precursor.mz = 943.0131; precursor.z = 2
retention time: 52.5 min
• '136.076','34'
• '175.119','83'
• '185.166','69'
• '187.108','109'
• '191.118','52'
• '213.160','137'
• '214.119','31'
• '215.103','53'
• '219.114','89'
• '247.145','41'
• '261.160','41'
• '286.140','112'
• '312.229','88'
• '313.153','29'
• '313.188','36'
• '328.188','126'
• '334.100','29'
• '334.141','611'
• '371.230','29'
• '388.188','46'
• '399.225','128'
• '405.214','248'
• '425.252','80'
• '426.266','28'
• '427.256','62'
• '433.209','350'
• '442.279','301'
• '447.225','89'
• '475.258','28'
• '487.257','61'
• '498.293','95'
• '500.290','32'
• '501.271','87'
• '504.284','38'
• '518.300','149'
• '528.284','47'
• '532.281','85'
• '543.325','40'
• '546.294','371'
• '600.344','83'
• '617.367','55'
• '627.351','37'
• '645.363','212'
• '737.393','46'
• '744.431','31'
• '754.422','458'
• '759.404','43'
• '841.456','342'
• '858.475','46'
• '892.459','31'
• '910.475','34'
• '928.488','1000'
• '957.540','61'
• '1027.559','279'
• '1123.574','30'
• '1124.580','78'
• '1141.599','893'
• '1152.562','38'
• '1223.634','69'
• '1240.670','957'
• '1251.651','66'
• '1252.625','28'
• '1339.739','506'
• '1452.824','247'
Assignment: FADVLVVNVSSPNTPGLR
Confidence in the match: 0.99
Elemental formula: C84H137N23O26
Matched intensity: 89%
Bonds covered: 13 of 17
Measured neutral mass: 1884.012 Da
Matched peaks: 175.119 y1, 442.279 y4, 543.325 y5, 754.422 y7, 841.456 y8, 928.488 y9, 1027.559 y10, 1141.599 y11, 1240.670 y12, 1339.739 y13, 1452.824 y14, 219.114 b2, 334.141 b3, 433.209 b4, 546.294 b5, 645.363 b6, 744.431 b7, 858.475 b8, 957.540 b9, 425.252 y4-NH3, 737.393 y7-NH3, 910.475 y9-H2O, 1124.580 y11-NH3, 1223.634 y12-NH3, 528.284 b5-H2O, 627.351 b6-H2O, 191.118 a2, 405.214 a4, 518.300 a5, 617.367 a6, 185.166 int. VL-CO, 187.108 int. VS, 213.160 int. VL, 214.119 int. VN, 215.103 int. DV, 286.140 int. ADV, 312.229 int. VLV, 313.153 int. PNT, 313.188 int. VVN, 328.188 int. DVL, 399.225 int. ADVL, 427.256 int. DVLV

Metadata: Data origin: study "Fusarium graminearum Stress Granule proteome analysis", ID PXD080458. Sample organism: Fusarium graminearum. Conditions of this sample: extract: stress granule-enriched fraction. Digestion protease: trypsin. Instrument of acquisition: Q Exactive.